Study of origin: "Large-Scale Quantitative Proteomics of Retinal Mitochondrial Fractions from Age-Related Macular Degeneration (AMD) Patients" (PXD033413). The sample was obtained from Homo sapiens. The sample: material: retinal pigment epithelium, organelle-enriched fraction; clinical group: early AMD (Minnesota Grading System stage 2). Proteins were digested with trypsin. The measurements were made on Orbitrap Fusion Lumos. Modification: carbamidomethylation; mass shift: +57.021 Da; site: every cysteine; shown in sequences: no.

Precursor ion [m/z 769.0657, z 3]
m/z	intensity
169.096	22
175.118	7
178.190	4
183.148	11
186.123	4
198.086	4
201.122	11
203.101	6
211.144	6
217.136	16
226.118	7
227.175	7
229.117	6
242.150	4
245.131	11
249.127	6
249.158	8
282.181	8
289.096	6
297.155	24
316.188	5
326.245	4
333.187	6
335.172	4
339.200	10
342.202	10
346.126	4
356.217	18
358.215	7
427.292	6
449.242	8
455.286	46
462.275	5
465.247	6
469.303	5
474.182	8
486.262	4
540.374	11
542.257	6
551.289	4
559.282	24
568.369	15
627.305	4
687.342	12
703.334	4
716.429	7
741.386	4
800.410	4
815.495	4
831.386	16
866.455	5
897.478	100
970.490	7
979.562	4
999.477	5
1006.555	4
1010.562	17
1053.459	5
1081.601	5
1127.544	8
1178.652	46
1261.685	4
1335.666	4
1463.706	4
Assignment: MLISEEQPAQPALPIQPEGTR (99%)
Chemical formula: C100H165N27O33S
Calculated mass: 2304.1784 Da
Intensity explained: 65%
Bond coverage: 14 of 20
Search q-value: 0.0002
Protein match: Type 2 phosphatidylinositol 4,5-bisphosphate 4-phosphatase (PIP4P2, Q8N4L2)
Residues: 131-151
Organism: Homo sapiens
Order taken from the database: M1-L2, S4-E5, P8-A9, P14-I15, P17-E18, G19-T20
Assigned peaks: 897.478: y8 | 1178.652: y11 | 559.282: y5 | 297.155: internal-QPA | 169.096: internal-PA | 1010.562: y9 | 217.136: a2 | 831.386: b7 | 687.342: y6 | 183.148: internal-LP-CO | 245.131: b2 | 201.122: internal-IS | 339.200: internal-PIQ | 449.242: y8^2 | 282.181: internal-PAL | 474.182: internal-SEEQ | 1127.544: b10 | 227.175: internal-LI | 358.215: b3 | 226.118: internal-QP | 175.118: y1 | 211.144: internal-LP | 542.257: y5-NH3 | 333.187: y3 | 465.247: internal-PAQPA | 866.455: y16^2 | 1081.601: y10 | 999.477: b9 | 703.334: b6 | 335.172: y6-H2O^2 | 346.126: internal-SEE | 242.150: internal-IQ